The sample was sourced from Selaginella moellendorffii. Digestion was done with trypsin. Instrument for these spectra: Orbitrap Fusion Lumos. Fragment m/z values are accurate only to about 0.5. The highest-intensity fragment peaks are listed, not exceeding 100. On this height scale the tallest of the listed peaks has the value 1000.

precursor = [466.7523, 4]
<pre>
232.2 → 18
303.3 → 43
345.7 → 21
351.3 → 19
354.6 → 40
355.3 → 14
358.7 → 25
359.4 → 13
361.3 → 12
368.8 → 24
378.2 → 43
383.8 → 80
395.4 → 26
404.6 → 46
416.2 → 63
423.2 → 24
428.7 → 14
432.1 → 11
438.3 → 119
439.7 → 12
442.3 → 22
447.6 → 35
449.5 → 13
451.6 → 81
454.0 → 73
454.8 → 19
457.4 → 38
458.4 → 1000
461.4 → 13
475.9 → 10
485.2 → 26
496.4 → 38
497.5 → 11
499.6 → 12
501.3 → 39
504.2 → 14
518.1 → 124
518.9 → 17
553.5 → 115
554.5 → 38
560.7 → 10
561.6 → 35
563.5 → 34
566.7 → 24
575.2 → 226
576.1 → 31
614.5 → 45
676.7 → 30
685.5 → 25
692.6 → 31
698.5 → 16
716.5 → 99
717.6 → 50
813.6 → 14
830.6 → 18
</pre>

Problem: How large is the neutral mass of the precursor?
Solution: 1862.980 Da [(m/z − 1.00728) × 4].

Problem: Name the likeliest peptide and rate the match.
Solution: RGHPIFVNLNYGTTFK (confident, 99%)

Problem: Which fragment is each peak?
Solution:
y3 395.4
y4 496.4
y5 553.5
y6 716.5
b5 561.6
b9 2+ 518.1
b10 2+ 575.2
b11 3+ 438.3
y4 iso1 497.5
y5 iso1 554.5
y6 iso1 717.6

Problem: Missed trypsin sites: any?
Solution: 1 found, after R1.

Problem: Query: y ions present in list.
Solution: y3, y4, y5 and y6.